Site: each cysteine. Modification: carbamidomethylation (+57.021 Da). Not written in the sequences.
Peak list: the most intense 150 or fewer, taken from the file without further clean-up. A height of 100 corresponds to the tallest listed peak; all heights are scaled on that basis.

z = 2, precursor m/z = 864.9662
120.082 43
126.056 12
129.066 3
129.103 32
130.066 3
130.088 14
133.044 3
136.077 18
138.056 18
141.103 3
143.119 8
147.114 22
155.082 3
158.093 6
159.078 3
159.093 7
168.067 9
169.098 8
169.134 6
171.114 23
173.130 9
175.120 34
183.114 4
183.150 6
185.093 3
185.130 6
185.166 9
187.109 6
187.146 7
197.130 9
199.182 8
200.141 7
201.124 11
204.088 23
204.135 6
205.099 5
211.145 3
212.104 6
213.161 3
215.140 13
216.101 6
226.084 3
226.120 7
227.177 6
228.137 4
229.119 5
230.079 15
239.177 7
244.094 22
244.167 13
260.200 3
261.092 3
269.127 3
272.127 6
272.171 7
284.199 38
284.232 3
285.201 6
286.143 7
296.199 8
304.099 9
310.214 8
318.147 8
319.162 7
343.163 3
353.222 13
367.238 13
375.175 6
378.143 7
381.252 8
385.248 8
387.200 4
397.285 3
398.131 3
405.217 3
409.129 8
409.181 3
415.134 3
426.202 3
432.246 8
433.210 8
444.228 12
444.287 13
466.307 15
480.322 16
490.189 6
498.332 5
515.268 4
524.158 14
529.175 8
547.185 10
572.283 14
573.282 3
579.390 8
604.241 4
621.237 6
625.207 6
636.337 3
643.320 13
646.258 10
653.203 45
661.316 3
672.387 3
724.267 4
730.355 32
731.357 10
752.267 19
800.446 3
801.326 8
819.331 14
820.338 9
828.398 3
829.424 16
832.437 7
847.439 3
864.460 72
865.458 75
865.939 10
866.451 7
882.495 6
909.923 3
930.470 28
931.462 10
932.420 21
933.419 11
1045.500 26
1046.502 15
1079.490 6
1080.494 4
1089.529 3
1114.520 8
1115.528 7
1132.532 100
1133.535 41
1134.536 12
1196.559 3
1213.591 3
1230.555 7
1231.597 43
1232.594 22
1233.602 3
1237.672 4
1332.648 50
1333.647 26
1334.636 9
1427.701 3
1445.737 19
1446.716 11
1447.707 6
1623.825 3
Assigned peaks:
mz,ion
175.120,y1
387.200,y3
444.228,y4
572.283,y6
643.320,y7
730.355,y8
829.424,y9
930.470,y10
1045.500,y11
1132.532,y12
1231.597,y13
1332.648,y14
1445.737,y15
171.114,b2
284.199,b3
397.285,b4
498.332,b5
158.093,y1-NH3
1114.520,y12-H2O
1213.591,y13-H2O
480.322,b5-H2O
579.390,b6-H2O
882.495,b9-H2O
143.119,a2
216.101,int(SAG)
226.120,int(AGP)
285.201,b3 13C
573.282,y6 13C
731.357,y8 13C
1046.502,y11 13C
1115.528,y12-H2O 13C
1133.535,y12 13C
1134.536,y12 13C2
1232.594,y13 13C
1233.602,y13 13C2
1333.647,y14 13C
Putative peptide: VAILTVSDTVSAGAGPDR
Confidence: 0.99
Not ruled out: n/a
Mods: none; Monoisotopic mass: 1727.9054 Da; Error: +7.2 ppm; Intensity explained: 38%; Cleavages seen: 14 of 17

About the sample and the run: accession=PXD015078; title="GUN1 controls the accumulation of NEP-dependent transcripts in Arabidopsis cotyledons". Organism: Arabidopsis thaliana. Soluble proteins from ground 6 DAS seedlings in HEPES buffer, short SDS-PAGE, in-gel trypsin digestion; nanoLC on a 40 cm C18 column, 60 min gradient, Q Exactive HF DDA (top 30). Conditions of this sample: strain: Col-0; genotype: wild type; material: seedlings (cotyledons); treatment: lincomycin; time: 6 days after sowing; extract: soluble protein fraction. Peptides were generated by digestion with trypsin.